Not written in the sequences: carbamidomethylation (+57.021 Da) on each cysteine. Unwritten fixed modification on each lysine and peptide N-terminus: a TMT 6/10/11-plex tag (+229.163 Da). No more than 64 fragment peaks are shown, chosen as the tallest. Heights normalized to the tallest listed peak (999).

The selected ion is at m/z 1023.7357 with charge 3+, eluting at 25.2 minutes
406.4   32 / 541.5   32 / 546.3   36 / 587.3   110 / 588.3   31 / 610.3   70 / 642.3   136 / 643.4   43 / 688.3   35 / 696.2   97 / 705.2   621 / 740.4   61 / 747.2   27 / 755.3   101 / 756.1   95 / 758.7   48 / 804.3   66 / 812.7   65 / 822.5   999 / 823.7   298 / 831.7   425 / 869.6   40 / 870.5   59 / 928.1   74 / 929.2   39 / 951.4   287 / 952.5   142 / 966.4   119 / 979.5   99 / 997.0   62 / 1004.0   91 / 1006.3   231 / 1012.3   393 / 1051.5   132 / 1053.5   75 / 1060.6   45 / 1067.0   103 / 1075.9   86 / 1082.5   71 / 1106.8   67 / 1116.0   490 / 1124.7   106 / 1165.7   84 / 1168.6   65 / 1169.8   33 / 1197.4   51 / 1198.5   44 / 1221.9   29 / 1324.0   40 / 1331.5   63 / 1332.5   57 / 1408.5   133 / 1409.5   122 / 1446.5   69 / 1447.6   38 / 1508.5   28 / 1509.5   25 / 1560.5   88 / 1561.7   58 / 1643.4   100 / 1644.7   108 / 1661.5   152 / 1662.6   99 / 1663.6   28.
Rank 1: QNS[Phospho]TPESDYDNTPNDMEPDGM[Oxidation]GSSR, 0.45; alternatively QNST[Phospho]PESDYDNTPNDMEPDGM[Oxidation]GSSR, 0.35; alternatively QNSTPES[Phospho]DYDNTPNDMEPDGM[Oxidation]GSSR, 0.10; alternatively QNSTPESDY[Phospho]DNTPNDMEPDGM[Oxidation]GSSR, 0.10
The peaks do not settle the modification site.
Precursor neutral mass: 3068.185 Da
Matched peaks, assuming the first:
610.3  y6
951.4  y9 +EPD
1082.5  y10 +M
1197.4  y11 +D
1408.5  y13 +PN
705.2  y13^2
755.3  y14^2 +T
1165.7  y21^2
740.4  b4
966.4  b6 +PE
1053.5  b7 +S
1168.6  b8 +D
1331.5  b9 +Y
1446.5  b10 +D
1560.5  b11 +N
831.7  b12^2 +T
1124.7  b17^2
804.3  y8-H2O
642.3  b4-H3PO4
928.1  b14-H2O^2
822.5  b12-H2O^2 or y8
643.4  b4-H3PO4 M+1
952.5  y9 M+1
1169.8  b8 M+1
1198.5  y11 M+1
1409.5  y13 M+1
1447.6  b10 M+1

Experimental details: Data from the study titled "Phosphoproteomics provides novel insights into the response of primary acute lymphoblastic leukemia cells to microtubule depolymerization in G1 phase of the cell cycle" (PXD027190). The biological material was derived from Homo sapiens. Conditions of this sample: strain: ALL-5 primary acute lymphoblastic leukemia cells; material: cells (G1 phase, elutriated); health: acute lymphoblastic leukemia; medium: Iscove's Modified Dulbecco's Medium with supplements; extract: phosphopeptide enriched (TiO2 and Fe-NTA). Peptides were generated by digestion with trypsin. MS/MS acquired on Orbitrap Fusion Lumos. Fragment m/z values are accurate only to about 0.5.